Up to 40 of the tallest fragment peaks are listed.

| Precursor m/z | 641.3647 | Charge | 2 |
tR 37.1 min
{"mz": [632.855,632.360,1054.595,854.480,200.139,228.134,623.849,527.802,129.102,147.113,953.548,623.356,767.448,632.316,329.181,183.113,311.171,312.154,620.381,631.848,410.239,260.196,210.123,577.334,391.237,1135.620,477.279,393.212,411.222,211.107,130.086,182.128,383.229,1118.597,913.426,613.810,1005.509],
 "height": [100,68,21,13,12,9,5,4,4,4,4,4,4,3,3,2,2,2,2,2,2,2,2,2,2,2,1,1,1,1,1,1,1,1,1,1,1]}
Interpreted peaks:
147.113: y(1) +K
260.196: y(2) +L
391.237: y(3) +M
620.381: y(5) +TK
767.448: y(6) +F
854.480: y(7) +S
953.548: y(8) +V
477.279: y(8)²⁺
1054.595: y(9) +T
527.802: y(9)²⁺
577.334: y(10)²⁺ +V
228.134: b(2) +QV
329.181: b(3) +T
1135.620: b(10)
129.102: y(1)-H2O
130.086: y(1)-NH3
210.123: b(2)-H2O
211.107: b(2)-NH3
311.171: b(3)-H2O
312.154: b(3)-NH3
410.239: b(4)-H2O
411.222: b(4)-NH3
1005.509: b(9)-NH3
1118.597: b(10)-NH3
200.139: a(2)
632.360: precursor-H2O²⁺
632.855: precursor-NH3²⁺
First choice: QVTVSFTKMLK (prob. 99%)
Elemental formula: C58H100N14O16S
Precursor error: -1.1 ppm
Backbone bonds with an ion: 9 of 10
Order not shown by the fragments: T7-K8

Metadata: Sample conditions: run type: standard. Fragmentation technique: HCD. The peptides are synthetic standards.